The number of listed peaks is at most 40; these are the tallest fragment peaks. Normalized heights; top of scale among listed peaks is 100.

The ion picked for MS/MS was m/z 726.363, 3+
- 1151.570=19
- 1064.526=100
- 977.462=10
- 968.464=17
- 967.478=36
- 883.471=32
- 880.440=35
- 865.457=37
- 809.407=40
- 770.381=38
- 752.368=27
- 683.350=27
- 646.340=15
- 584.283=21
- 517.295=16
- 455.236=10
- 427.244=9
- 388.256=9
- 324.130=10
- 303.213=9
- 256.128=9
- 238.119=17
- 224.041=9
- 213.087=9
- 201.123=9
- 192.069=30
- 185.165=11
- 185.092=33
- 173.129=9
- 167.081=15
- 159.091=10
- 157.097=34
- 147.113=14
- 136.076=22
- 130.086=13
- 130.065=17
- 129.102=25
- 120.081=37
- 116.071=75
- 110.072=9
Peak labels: imm(H) 110.072, imm(F) 120.081, y1-H2O 129.102, y1-NH3 130.086, imm(Y) 136.076, y1 147.113, internal SP-CO 157.097, internal SP-H2O 167.081, internal SI-CO 173.129, internal SP 185.092, internal SI 201.123, internal PSA-H2O 238.119, internal PSA 256.128, internal GHE 324.130, y3 388.256, a4 427.244, b4 455.236, y4 517.295, b5 584.283, y5 646.340, b6 683.350, b7-H2O 752.368, b7 770.381, y6 809.407, b8-H2O 865.457, y7 880.440, b8 883.471, y8 967.478, y9 1064.526, y10 1151.570
ID: FLGHEVSIE[+14.0157]SPSAYEEQLK
Estimated probability: 90%
Chemical formula: C98H149N23O33 | Calculated monoisotopic mass: 2176.0688 Da | Measured neutral mass: 2176.067 Da

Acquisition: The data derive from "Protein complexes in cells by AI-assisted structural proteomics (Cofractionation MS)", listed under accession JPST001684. Source organism: Bacillus subtilis subsp. subtilis str. 168. Experimental condition: strain: 168. Digest: trypsin. Spectra were acquired on Q Exactive.